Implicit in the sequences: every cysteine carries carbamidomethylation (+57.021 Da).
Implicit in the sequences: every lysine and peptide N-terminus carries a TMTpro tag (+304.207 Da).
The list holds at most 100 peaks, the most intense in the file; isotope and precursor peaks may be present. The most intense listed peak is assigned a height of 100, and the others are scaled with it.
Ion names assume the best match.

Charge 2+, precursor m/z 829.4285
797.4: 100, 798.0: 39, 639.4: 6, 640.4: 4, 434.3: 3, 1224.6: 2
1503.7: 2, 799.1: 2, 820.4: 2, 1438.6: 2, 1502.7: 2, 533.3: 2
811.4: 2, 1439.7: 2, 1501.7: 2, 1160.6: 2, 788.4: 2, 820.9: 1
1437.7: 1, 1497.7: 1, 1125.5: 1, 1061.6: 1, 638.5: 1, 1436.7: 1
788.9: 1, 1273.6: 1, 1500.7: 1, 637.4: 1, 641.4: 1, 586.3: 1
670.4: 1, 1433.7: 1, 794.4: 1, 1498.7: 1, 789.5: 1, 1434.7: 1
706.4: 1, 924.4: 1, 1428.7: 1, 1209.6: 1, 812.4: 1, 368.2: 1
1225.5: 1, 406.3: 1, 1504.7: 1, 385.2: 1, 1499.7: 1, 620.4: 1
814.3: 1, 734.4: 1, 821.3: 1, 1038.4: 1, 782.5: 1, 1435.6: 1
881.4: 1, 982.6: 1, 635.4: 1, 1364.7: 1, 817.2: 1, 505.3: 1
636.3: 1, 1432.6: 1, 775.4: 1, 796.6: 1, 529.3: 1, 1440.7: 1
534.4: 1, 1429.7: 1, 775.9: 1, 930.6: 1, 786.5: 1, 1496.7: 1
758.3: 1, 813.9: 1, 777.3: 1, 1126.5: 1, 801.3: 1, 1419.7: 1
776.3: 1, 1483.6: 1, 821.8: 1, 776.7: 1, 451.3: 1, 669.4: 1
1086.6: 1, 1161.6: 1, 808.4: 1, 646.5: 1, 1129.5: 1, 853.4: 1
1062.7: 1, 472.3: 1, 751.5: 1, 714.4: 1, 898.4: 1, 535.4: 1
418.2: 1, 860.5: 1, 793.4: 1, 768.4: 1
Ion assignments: 1224.6 y11; 434.3 b1; 820.4 prec-H2O++; 1225.5 y11 isotope
Candidate sequences:
#1 EVSNFTM[Oxidation]GSPLR (uncertain)

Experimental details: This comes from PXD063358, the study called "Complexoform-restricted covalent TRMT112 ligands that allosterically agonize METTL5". The analysed material came from Homo sapiens. Protein cleavage by trypsin. Frag. method: CID. Fragments were measured at unit resolution, so match them within 0.5 m/z.